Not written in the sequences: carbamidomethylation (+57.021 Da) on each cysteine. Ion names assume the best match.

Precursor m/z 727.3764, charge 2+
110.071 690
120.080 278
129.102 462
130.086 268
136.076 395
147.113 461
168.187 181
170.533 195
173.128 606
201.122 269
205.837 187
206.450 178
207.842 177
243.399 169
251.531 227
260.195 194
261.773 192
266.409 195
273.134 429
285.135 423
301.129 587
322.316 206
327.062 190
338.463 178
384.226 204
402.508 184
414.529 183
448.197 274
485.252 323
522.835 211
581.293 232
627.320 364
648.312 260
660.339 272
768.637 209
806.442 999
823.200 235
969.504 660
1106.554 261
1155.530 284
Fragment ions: 147.113 y1 +K | 581.293 y5 | 806.442 y7 +PK | 969.504 y8 +Y | 1106.554 y9 +H | 627.320 y10 2+ +F | 201.122 b2 +TV | 485.252 b4 +FH | 648.312 b5 +Y | 129.102 y1-H2O | 130.086 y1-NH3 | 173.128 a2 | 273.134 internal-HY-CO | 285.135 internal-FH | 301.129 internal-HY | 448.197 internal-FHY | 660.339 internal-PKAAYE | 110.071 imm H | 120.080 imm F | 136.076 imm Y
Possible sequences:
1. TVFHYPKAAYEK (confidence 0.99)
PTMs: none
Error: -1.3 ppm
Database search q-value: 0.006
Protein: Uncharacterized protein (CUB97_08005, A0A2D3M5J7)
Residues the ladder does not order: T1-V2, P6-K7, A8-E11

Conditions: Species: Prevotella intermedia ATCC 25611 = DSM 20706. Sample conditions: strain: ATCC 25611; medium: brain-heart infusion and tryptic soy broth with hemin, vitamin K and cysteine; time: 24 h growth. Proteolysis was carried out with trypsin. Instrument for these spectra: Orbitrap Fusion Lumos.